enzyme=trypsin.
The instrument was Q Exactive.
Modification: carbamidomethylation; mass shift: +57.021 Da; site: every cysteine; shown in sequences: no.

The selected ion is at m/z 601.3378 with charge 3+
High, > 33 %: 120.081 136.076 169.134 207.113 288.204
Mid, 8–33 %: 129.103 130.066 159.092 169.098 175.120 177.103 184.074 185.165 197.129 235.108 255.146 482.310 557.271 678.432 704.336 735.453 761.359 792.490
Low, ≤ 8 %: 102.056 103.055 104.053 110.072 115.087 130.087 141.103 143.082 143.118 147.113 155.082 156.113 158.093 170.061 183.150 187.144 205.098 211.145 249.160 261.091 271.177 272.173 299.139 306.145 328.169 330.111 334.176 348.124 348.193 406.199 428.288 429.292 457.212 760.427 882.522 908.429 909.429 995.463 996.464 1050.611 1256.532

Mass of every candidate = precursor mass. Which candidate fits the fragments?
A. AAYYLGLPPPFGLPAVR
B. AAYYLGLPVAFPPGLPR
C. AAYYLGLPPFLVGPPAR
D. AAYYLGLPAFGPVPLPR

It is D, AAYYLGLPAFGPVPLPR. How many b and y ions match? 4 for A, 5 for B, 4 for C and 9 for D.

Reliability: very high, 99%
Labelled peaks: {"imm F": 120.08, "imm Y": 136.08, "y4": 482.31, "y1": 175.12, "y6": 678.43, "y7": 735.45, "y2-NH3": 255.15, "y8": 882.52, "a2": 115.09, "y2": 272.17, "y10": 1050.61, "b3": 306.15, "y1-NH3": 158.09, "b2": 143.08, "int YLG": 334.18}